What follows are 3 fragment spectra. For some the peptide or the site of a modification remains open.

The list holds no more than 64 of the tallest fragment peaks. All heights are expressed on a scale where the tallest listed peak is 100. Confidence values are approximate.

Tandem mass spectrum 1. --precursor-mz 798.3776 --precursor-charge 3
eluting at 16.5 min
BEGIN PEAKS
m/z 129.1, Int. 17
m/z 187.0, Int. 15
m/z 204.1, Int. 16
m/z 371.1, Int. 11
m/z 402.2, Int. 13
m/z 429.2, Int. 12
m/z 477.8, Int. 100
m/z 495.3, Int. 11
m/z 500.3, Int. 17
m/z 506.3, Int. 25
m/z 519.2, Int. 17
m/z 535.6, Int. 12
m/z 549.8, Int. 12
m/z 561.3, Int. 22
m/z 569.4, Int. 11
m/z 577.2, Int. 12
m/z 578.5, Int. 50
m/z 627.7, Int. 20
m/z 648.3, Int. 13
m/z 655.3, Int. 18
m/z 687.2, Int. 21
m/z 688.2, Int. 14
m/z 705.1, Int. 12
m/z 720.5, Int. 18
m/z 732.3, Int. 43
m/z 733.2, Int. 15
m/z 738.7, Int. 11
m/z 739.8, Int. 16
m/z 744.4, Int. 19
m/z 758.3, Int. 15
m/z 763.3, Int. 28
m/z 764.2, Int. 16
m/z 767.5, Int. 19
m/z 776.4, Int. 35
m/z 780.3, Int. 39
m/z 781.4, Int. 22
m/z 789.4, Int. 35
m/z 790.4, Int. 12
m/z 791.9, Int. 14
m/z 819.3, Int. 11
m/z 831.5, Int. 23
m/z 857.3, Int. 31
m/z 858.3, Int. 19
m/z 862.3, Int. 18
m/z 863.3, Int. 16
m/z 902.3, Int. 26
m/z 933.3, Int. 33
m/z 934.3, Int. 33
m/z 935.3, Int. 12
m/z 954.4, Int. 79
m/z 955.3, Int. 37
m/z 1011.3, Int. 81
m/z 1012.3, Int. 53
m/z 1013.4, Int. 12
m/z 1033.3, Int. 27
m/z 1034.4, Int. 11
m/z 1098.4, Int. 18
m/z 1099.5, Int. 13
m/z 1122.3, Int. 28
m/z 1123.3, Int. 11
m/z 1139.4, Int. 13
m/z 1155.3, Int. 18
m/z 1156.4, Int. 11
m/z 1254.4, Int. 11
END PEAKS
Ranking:
  RSAGGGAGPGGAAGGGVGGGDEPGSPAQGK	probable, 90%
Modifications: none | Bond coverage: 5 of 29 | Measured neutral mass: 2392.111 Da | Residues whose order the peaks leave open: R1-G4, A7-S25, P26-Q28, G29-K30
Fragment ions:
BEGIN PEAKS
m/z 129.1, Int. 17 a1 or y1-18
m/z 187.0, Int. 15 unassigned
m/z 204.1, Int. 16 y2
m/z 371.1, Int. 11 unassigned
m/z 402.2, Int. 13 unassigned
m/z 429.2, Int. 12 b5
m/z 477.8, Int. 100 unassigned
m/z 495.3, Int. 11 unassigned
m/z 500.3, Int. 17 y5
m/z 506.3, Int. 25 unassigned
m/z 519.2, Int. 17 unassigned
m/z 535.6, Int. 12 unassigned
m/z 549.8, Int. 12 unassigned
m/z 561.3, Int. 22 unassigned
m/z 569.4, Int. 11 unassigned
m/z 577.2, Int. 12 unassigned
m/z 578.5, Int. 50 unassigned
m/z 627.7, Int. 20 unassigned
m/z 648.3, Int. 13 unassigned
m/z 655.3, Int. 18 unassigned
m/z 687.2, Int. 21 unassigned
m/z 688.2, Int. 14 unassigned
m/z 705.1, Int. 12 b20^2 or y17-18^2
m/z 720.5, Int. 18 unassigned
m/z 732.3, Int. 43 unassigned
m/z 733.2, Int. 15 unassigned
m/z 738.7, Int. 11 unassigned
m/z 739.8, Int. 16 unassigned
m/z 744.4, Int. 19 unassigned
m/z 758.3, Int. 15 unassigned
m/z 763.3, Int. 28 unassigned
m/z 764.2, Int. 16 unassigned
m/z 767.5, Int. 19 unassigned
m/z 776.4, Int. 35 unassigned
m/z 780.3, Int. 39 unassigned
m/z 781.4, Int. 22 unassigned
m/z 789.4, Int. 35 unassigned
m/z 790.4, Int. 12 unassigned
m/z 791.9, Int. 14 unassigned
m/z 819.3, Int. 11 unassigned
m/z 831.5, Int. 23 unassigned
m/z 857.3, Int. 31 unassigned
m/z 858.3, Int. 19 unassigned
m/z 862.3, Int. 18 unassigned
m/z 863.3, Int. 16 unassigned
m/z 902.3, Int. 26 unassigned
m/z 933.3, Int. 33 unassigned
m/z 934.3, Int. 33 unassigned
m/z 935.3, Int. 12 unassigned
m/z 954.4, Int. 79 y24^2
m/z 955.3, Int. 37 unassigned
m/z 1011.3, Int. 81 y26^2
m/z 1012.3, Int. 53 unassigned
m/z 1013.4, Int. 12 unassigned
m/z 1033.3, Int. 27 unassigned
m/z 1034.4, Int. 11 unassigned
m/z 1098.4, Int. 18 unassigned
m/z 1099.5, Int. 13 unassigned
m/z 1122.3, Int. 28 unassigned
m/z 1123.3, Int. 11 unassigned
m/z 1139.4, Int. 13 unassigned
m/z 1155.3, Int. 18 unassigned
m/z 1156.4, Int. 11 unassigned
m/z 1254.4, Int. 11 unassigned
END PEAKS

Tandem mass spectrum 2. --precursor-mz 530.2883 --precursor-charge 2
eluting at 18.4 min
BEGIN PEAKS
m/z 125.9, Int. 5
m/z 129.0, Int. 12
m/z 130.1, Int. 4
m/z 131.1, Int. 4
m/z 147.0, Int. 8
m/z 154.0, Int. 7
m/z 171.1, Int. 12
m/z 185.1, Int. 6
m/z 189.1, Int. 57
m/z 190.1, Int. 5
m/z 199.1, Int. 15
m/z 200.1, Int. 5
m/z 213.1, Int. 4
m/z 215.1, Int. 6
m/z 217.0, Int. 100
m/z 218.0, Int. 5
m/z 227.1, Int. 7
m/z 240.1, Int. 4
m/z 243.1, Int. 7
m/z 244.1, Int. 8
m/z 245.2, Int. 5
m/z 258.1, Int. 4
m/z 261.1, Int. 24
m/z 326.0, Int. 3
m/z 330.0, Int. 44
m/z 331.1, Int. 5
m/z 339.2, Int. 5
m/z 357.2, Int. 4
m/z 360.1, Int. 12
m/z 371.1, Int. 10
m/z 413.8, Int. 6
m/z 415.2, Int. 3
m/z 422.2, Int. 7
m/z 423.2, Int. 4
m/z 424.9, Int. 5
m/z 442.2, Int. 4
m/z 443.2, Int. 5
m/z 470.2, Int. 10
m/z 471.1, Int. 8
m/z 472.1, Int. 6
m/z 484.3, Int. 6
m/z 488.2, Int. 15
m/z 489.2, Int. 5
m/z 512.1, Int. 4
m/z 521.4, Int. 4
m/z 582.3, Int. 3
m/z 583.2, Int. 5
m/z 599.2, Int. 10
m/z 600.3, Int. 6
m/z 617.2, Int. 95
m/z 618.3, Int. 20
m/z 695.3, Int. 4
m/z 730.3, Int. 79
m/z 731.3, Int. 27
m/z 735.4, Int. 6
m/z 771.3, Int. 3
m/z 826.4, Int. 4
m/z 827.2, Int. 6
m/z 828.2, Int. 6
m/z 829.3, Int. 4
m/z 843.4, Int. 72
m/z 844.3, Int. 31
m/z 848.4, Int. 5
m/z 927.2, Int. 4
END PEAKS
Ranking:
  SELIEQVNK	secure, 99%
Modifications: none | Bond coverage: 7 of 8 | Measured neutral mass: 1058.562 Da | Residues whose order the peaks leave open: S1-E2
Fragment ions:
BEGIN PEAKS
m/z 125.9, Int. 5 unassigned
m/z 129.0, Int. 12 y1-18
m/z 130.1, Int. 4 unassigned
m/z 131.1, Int. 4 unassigned
m/z 147.0, Int. 8 y1
m/z 154.0, Int. 7 unassigned
m/z 171.1, Int. 12 unassigned
m/z 185.1, Int. 6 unassigned
m/z 189.1, Int. 57 a2
m/z 190.1, Int. 5 unassigned
m/z 199.1, Int. 15 b2-18
m/z 200.1, Int. 5 unassigned
m/z 213.1, Int. 4 unassigned
m/z 215.1, Int. 6 unassigned
m/z 217.0, Int. 100 b2
m/z 218.0, Int. 5 unassigned
m/z 227.1, Int. 7 unassigned
m/z 240.1, Int. 4 unassigned
m/z 243.1, Int. 7 y2-18
m/z 244.1, Int. 8 y2-17
m/z 245.2, Int. 5 unassigned
m/z 258.1, Int. 4 unassigned
m/z 261.1, Int. 24 y2
m/z 326.0, Int. 3 unassigned
m/z 330.0, Int. 44 b3
m/z 331.1, Int. 5 unassigned
m/z 339.2, Int. 5 unassigned
m/z 357.2, Int. 4 unassigned
m/z 360.1, Int. 12 y3
m/z 371.1, Int. 10 unassigned
m/z 413.8, Int. 6 unassigned
m/z 415.2, Int. 3 unassigned
m/z 422.2, Int. 7 y7^2
m/z 423.2, Int. 4 unassigned
m/z 424.9, Int. 5 unassigned
m/z 442.2, Int. 4 unassigned
m/z 443.2, Int. 5 b4
m/z 470.2, Int. 10 y4-18
m/z 471.1, Int. 8 unassigned
m/z 472.1, Int. 6 unassigned
m/z 484.3, Int. 6 unassigned
m/z 488.2, Int. 15 y4
m/z 489.2, Int. 5 y4 M+1
m/z 512.1, Int. 4 unassigned
m/z 521.4, Int. 4 unassigned
m/z 582.3, Int. 3 unassigned
m/z 583.2, Int. 5 unassigned
m/z 599.2, Int. 10 y5-18
m/z 600.3, Int. 6 unassigned
m/z 617.2, Int. 95 y5
m/z 618.3, Int. 20 y5 M+1
m/z 695.3, Int. 4 unassigned
m/z 730.3, Int. 79 y6
m/z 731.3, Int. 27 y6 M+1
m/z 735.4, Int. 6 unassigned
m/z 771.3, Int. 3 unassigned
m/z 826.4, Int. 4 y7-17
m/z 827.2, Int. 6 unassigned
m/z 828.2, Int. 6 unassigned
m/z 829.3, Int. 4 unassigned
m/z 843.4, Int. 72 y7
m/z 844.3, Int. 31 y7 M+1
m/z 848.4, Int. 5 unassigned
m/z 927.2, Int. 4 unassigned
END PEAKS

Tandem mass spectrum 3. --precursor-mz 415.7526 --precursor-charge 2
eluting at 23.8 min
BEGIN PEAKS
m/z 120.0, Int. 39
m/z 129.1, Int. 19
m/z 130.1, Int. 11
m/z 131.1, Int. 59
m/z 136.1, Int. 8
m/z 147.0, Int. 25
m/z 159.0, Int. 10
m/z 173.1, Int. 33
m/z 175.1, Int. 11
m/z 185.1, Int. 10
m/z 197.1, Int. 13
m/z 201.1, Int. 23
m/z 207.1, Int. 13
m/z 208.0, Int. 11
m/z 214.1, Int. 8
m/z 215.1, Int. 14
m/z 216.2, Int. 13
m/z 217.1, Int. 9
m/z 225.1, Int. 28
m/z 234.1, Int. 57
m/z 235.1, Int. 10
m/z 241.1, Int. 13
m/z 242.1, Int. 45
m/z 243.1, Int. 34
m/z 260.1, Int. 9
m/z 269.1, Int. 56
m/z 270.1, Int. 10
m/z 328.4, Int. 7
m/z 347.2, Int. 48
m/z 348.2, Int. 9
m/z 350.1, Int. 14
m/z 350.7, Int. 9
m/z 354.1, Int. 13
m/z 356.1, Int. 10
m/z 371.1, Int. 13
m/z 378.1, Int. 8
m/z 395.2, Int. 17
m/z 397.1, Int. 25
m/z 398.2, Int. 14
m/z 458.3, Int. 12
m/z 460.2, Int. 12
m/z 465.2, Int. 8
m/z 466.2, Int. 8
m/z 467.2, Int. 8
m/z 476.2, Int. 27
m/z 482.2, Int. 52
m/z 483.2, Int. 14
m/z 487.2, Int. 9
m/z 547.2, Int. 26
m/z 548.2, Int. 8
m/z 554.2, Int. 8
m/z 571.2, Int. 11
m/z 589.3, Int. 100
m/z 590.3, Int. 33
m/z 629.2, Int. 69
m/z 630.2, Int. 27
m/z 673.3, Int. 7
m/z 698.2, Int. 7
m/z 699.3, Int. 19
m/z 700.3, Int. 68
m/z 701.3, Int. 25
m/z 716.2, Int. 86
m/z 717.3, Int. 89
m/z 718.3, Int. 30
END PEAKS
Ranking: not identified
Measured neutral mass: 829.491 Da

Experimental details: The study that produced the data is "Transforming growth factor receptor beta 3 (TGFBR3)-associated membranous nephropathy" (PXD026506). Sample: Homo sapiens. The study looks for the target antigen in a form of membranous nephropathy linked to TGFBR3. Immune complexes were eluted from frozen kidney biopsies with protein G beads, and glomeruli from fixed biopsies were laser-microdissected for proteomics. Sample details: extract: protein G immunoprecipitation of immune complexes. Enzymatic digestion was performed using trypsin. The instrument used was Orbitrap Fusion Lumos. MS2 resolution: low (0.5 m/z tolerance).